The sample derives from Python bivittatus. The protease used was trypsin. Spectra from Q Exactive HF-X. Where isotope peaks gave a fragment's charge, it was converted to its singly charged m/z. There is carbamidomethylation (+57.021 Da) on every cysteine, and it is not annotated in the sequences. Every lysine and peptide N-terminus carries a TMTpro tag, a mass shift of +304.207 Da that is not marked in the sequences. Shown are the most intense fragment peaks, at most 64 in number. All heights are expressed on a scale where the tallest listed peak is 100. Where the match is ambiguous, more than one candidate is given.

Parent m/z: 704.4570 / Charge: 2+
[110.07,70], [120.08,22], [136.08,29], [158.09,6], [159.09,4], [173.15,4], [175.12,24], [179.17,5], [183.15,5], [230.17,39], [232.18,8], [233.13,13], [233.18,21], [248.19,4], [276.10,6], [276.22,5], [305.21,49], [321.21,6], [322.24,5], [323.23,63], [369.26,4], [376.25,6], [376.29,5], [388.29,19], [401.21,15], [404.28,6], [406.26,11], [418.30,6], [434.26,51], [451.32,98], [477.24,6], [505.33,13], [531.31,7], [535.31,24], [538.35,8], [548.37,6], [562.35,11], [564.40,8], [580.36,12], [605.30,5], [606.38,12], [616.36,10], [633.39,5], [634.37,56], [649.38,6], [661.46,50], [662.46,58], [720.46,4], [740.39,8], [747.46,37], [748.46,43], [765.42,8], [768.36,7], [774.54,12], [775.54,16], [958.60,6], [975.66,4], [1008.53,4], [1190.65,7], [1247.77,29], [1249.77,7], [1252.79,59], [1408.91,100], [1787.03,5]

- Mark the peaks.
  {"305.21": "whole tag", "406.26": "a1", "434.26": "b1", "451.32": "y1", "535.31": "b2", "564.40": "y2", "606.38": "a3", "616.36": "b3-H2O", "634.37": "b3", "661.46": "y3", "747.46": "b4", "774.54": "y4"}

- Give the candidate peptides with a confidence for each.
  ETVLPIK [99%]

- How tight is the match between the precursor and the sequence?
  Expected m/z 704.4570; deviation 0.0 ppm.